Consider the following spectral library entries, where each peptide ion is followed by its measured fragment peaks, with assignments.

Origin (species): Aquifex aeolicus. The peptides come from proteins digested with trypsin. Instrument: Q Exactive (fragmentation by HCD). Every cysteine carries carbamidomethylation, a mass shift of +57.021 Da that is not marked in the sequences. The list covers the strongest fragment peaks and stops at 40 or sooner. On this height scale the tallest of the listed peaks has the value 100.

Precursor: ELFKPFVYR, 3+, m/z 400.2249
157.133	7	?
175.119	29	y1
197.128	41	?
200.102	8	?
207.112	6	?
215.139	20	a2
217.133	29	?
225.123	6	b2-H2O
231.148	5	?
245.128	18	?
258.107	6	?
262.118	5	?
276.171	16	?
286.150	8	?
294.181	5	?
303.177	10	?
321.155	8	y2-NH3
326.676	64	?
338.182	43	y2
340.195	6	?
341.189	19	y5++
345.227	5	?
381.192	6	?
382.220	7	?
383.203	10	?
405.238	11	y6++
408.224	25	?
416.260	27	?
418.994	31	?
437.251	27	y3
442.227	5	?
478.245	8	?
529.345	24	?
555.292	49	?
584.319	19	y4
615.414	5	?
628.416	10	?
652.345	46	?
681.371	100	y5
744.407	9	b6-H2O
Probability correct: 0.99

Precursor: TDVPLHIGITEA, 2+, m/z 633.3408
157.133	53	?
159.092	19	?
171.076	13	?
175.119	13	?
185.129	16	?
189.087	24	a2
201.087	41	y2-H2O
201.123	14	?
203.102	13	?
213.087	12	?
217.082	100	b2
221.129	11	?
223.107	12	?
231.097	27	?
244.165	12	?
348.202	17	int. PLH
359.203	11	?
461.287	17	int. PLHI
518.308	14	int. PLHIG
559.317	16	?
631.391	25	int. PLHIGI
672.404	35	?
714.426	15	?
732.434	11	?
740.390	12	y7
769.432	19	?
776.431	13	b7
785.491	11	?
833.463	15	b8
843.474	11	?
861.479	24	?
921.443	13	?
932.501	29	?
946.527	16	b9
950.531	71	y9
1029.583	13	b10-H2O
1049.585	13	y10
1052.537	23	?
1069.555	11	?
1165.617	14	?
Probability correct: 0.99

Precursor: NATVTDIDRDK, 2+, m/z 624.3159
158.092	16	a2
173.092	5	int. AT
173.129	9	?
175.118	6	?
186.087	21	b2
197.129	6	?
226.154	9	?
230.312	5	?
237.124	6	?
244.165	78	?
269.124	28	b3-H2O
270.106	5	b3-NH3
287.135	7	b3
300.221	5	?
325.951	5	?
368.194	12	b4-H2O
418.241	7	y3
531.776	16	y9++
606.799	8	?
615.808	16	precursor-NH3++
646.354	9	y5
732.259	6	?
761.381	12	y6
853.418	7	?
862.429	47	y7
961.490	19	y8
1005.424	100	?
1014.588	7	?
1062.544	23	y9
Probability correct: 0.99

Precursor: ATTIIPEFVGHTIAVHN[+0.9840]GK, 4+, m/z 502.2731
155.082	10	b2-H2O
173.092	28	b2
187.144	100	int. TI-CO
195.089	10	int. GH
197.129	12	int. TI-H2O
199.108	26	int. PE-CO
199.181	21	?
204.134	38	y2
215.139	62	int. TI
227.102	37	int. PE
235.108	48	?
238.118	16	?
256.129	38	b3-H2O
299.061	17	?
319.161	47	y3
369.213	13	b4-H2O
374.171	24	int. PEF
384.687	15	?
438.210	12	y4-H2O
456.220	30	y4
464.288	11	?
496.925	33	?
508.767	13	y10-H2O++
517.772	17	y10++
555.289	12	y5
567.309	11	y11++
626.326	36	y6
631.836	18	y12-H2O++
640.841	32	y12++
696.357	13	y13-H2O++
705.362	20	y13++
739.409	19	y7
741.355	38	?
744.883	15	y14-H2O++
745.384	15	y14-H2O++ iso1
753.888	73	y14++
810.932	11	?
840.456	25	y8
1034.537	23	y10
1051.557	12	?
Probability correct: 0.99

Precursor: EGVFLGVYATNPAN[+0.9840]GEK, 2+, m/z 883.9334
171.113	17	int. LG
175.119	22	?
184.108	15	?
187.071	45	b2
215.138	18	?
228.134	26	?
240.133	25	?
256.129	17	?
258.145	28	a3
276.283	15	?
286.139	47	b3
304.166	19	int. GVF
354.203	17	?
367.503	17	?
405.213	26	?
415.196	16	b4-H2O
446.297	19	?
448.207	21	y4
610.323	30	?
616.295	83	y6
700.322	21	?
724.119	20	?
730.346	23	y7
826.386	36	?
831.377	47	y8
902.431	32	y9
909.459	36	?
1065.484	100	y10
1088.540	42	?
1089.523	28	?
1221.569	97	y12
1328.654	20	?
1334.658	31	y13
1349.752	19	?
1481.727	32	y14
Probability correct: 0.90

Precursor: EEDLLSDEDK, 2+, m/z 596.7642
187.072	15	?
199.180	22	?
201.123	19	?
213.087	13	?
231.097	21	a2
241.080	23	b2-H2O
244.093	22	?
244.165	14	?
259.144	12	?
262.139	21	y2
267.149	12	?
286.010	10	?
287.007	13	?
294.181	53	?
304.165	61	?
311.171	10	?
329.181	18	?
355.070	9	?
356.069	21	?
356.109	33	b3-H2O
357.069	30	?
358.068	25	?
373.171	12	y3-H2O
374.122	12	b3
391.180	13	y3
441.196	17	?
441.250	40	?
469.192	14	b4-H2O
495.268	70	?
506.210	18	y4
593.241	100	y5
610.295	15	?
621.323	9	?
706.325	75	y6
723.380	20	?
759.415	10	?
819.411	20	y7
836.463	33	?
934.435	34	y8
965.423	11	?
Probability correct: 0.99